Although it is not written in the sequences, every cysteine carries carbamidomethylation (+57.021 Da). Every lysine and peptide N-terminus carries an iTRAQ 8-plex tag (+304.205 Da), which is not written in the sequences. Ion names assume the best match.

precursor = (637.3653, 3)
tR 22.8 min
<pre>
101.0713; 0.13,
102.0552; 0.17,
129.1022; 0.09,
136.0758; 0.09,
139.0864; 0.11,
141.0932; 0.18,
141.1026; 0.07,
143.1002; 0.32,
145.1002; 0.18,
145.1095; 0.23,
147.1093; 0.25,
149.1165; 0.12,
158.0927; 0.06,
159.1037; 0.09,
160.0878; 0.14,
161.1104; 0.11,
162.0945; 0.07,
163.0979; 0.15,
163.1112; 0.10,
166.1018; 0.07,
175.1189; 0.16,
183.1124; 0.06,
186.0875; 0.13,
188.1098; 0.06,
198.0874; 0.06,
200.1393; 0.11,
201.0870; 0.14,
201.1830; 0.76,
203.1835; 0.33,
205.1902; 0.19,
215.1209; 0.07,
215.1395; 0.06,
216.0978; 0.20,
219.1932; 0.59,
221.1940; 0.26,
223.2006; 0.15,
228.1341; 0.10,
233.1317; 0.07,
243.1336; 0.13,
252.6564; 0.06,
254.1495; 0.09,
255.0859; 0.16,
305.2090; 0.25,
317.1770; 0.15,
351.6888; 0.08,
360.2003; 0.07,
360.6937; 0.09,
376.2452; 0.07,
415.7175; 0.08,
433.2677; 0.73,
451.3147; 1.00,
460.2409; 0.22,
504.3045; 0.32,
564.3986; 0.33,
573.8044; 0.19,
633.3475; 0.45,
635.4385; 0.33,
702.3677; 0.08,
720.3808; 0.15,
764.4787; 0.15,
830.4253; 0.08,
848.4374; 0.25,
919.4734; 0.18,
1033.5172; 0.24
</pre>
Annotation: 101.0713 [immonium Q], 102.0552 [immonium E], 305.2090 [whole tag], 433.2677 [b1], 451.3147 [y1], 504.3045 [b2], 564.3986 [y2], 633.3475 [b3], 635.4385 [y3], 702.3677 [b4-H2O], 720.3808 [b4], 764.4787 [y4], 830.4253 [b5-H2O], 848.4374 [b5], 919.4734 [b6], 1033.5172 [b7]
Peptide candidates:
#1 QAESQANLEALK [99%]
Mods: only the fixed ones; Chemical formula: C68[13C]14H140N22[15N]2O27; Theoretical neutral mass: 1909.0730 Da; Precursor error: +0.6 ppm; Share of listed intensity explained: 40%; Cleavages seen: 11 of 11; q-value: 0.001; Protein match: Uncharacterized protein (MAE_11220, B0JSQ0); Location: 217-228; Neutral mass: 1909.074 Da; Order taken from the database: none

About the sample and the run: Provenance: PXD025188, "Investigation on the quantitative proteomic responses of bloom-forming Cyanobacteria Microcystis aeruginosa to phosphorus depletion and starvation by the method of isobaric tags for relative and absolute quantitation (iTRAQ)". Taxonomy: Microcystis aeruginosa. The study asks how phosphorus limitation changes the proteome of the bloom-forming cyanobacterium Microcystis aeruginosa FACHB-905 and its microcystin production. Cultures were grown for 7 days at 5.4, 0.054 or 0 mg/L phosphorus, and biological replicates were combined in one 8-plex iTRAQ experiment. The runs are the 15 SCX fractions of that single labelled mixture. Experimental condition: strain: FACHB-905; material: cells; medium: BG-11 with varied phosphorus; time: 7 days; mixed conditions: phosphorus 5.4 mg/L (2 replicates), 0.054 mg/L (3 replicates), 0 mg/L (3 replicates); fraction: SCX fraction 6. The protease here was trypsin. Which instrument and fragmentation? Q Exactive HF and HCD.